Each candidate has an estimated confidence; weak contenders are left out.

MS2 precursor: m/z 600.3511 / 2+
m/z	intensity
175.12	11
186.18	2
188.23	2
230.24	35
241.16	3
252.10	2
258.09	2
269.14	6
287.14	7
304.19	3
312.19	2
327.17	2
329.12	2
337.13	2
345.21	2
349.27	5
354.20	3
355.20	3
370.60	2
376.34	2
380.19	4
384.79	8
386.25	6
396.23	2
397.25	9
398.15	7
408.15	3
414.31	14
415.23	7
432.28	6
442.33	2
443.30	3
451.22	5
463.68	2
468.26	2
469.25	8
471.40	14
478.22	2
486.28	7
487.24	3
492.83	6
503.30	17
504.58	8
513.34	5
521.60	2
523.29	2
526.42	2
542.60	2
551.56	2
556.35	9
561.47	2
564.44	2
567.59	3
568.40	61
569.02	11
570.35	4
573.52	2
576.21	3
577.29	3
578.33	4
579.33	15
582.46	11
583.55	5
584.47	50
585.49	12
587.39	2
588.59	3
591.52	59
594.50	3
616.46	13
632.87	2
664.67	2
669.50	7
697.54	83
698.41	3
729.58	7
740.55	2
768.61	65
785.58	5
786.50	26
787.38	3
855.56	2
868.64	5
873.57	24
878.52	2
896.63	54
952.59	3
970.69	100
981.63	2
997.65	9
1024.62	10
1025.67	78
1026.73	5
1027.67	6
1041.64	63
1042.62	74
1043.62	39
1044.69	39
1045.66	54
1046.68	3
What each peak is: 175.12 -> y1+, 304.19 -> y2+, 386.25 -> a2+, 396.23 -> b2-H2O+, 414.31 -> b2+, 432.28 -> y3+, 443.30 -> a3+, 471.40 -> b3+, 486.28 -> y4-NH3+, 503.30 -> y4+, 556.35 -> a4+, 584.47 -> b4+, 585.49 -> b4+ isotope, 591.52 -> precursor-H2O++, 616.46 -> y5+, 669.50 -> a5+, 697.54 -> b5+, 698.41 -> b5+ isotope, 729.58 -> y6+, 740.55 -> a6+, 768.61 -> b6+, 786.50 -> y7+, 787.38 -> y7+ isotope, 855.56 -> y8-H2O+, 868.64 -> a7+, 873.57 -> y8+, 878.52 -> b7-H2O+, 896.63 -> b7+, 997.65 -> a8+, 1025.67 -> b8+, 1026.73 -> b8+ isotope
Putative IDs:
1. [TMT6plex]-PSGLLAQER - 99%
Monoisotopic mass: 1198.6873 Da; Mass error: +0.3 ppm; Backbone bonds with an ion: 8 of 8; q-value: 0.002; Protein: Thyroid hormone receptor-associated protein 3 (THRAP3, Q9Y2W1); Position in protein: 583-591; Stretches of unproven order: none

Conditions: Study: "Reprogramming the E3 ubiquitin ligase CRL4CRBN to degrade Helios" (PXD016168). Sample organism: Homo sapiens. Recorded for this sample: run type: fraction series; strain: Jurkat; material: cells; health: T-cell acute lymphoblastic leukemia cell line; time: 4 hours; tmt channels: vehicle (DMSO) x3, ALV1 1 µM, ALV2 1 µM; fraction: 13. Digestion of the proteins employed trypsin. The peptide ions were fragmented by CID; the mass spectrometer was Orbitrap Fusion Lumos. Fragment masses are of low resolution, good to about 0.5 m/z.